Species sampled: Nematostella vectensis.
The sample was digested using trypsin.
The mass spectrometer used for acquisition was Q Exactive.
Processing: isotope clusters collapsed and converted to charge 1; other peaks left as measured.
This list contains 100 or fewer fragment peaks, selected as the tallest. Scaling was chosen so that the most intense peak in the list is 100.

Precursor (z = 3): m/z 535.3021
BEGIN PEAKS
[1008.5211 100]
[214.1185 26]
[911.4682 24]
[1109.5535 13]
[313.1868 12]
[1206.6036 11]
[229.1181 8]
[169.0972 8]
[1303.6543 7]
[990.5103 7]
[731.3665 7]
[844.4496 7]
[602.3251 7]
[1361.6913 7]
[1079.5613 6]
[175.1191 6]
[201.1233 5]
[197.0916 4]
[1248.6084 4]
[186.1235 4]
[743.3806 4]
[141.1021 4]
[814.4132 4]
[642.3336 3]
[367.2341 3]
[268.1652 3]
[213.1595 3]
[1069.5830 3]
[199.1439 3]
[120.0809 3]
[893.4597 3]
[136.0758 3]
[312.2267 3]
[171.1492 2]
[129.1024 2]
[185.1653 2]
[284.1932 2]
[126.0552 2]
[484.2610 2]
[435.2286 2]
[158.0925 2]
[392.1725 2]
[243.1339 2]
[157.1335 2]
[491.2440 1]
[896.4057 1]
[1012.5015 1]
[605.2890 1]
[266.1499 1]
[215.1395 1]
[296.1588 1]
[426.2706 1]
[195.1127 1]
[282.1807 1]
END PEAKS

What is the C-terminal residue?
Arginine, symbol R.

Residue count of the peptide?
The peptide has 16 residues.

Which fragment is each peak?
175.1191 -> y1 +R, 484.2610 -> y4 +ATH, 642.3336 -> y6 +SA, 743.3806 -> y7 +T, 814.4132 -> y8 +A, 911.4682 -> y9 +P, 1008.5211 -> y10 +P, 1079.5613 -> y11 +A, 214.1185 -> b2 +VN, 313.1868 -> b3 +V, 158.0925 -> y1-NH3, 893.4597 -> y9-H2O, 990.5103 -> y10-H2O, 197.0916 -> b2-NH3, 296.1588 -> b3-NH3, 186.1235 -> a2, 141.1021 -> internal AP-CO, 169.0972 -> internal AP, 171.1492 -> internal VV-CO, 185.1653 -> internal VL-CO, 195.1127 -> internal PP, 199.1439 -> internal VV, 213.1595 -> internal VL, 266.1499 -> internal APP, 282.1807 -> internal LAP, 312.2267 -> internal VVL, 426.2706 -> internal NVVL

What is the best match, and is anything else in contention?
VNVVLAPPATSAATHR, very high

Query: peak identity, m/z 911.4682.
You are looking at y9 at m/z 911.4682, which corresponds to the last 9 residues (PATSAATHR), charge 1+.

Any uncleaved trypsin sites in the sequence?
No, none.

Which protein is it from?
Alpha-mannosidase (NEMVEDRAFT_v1g244860, A7SFA1), residues 821 to 836.

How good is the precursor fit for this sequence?
Error in ppm: +0.2 (calculated m/z 535.3020).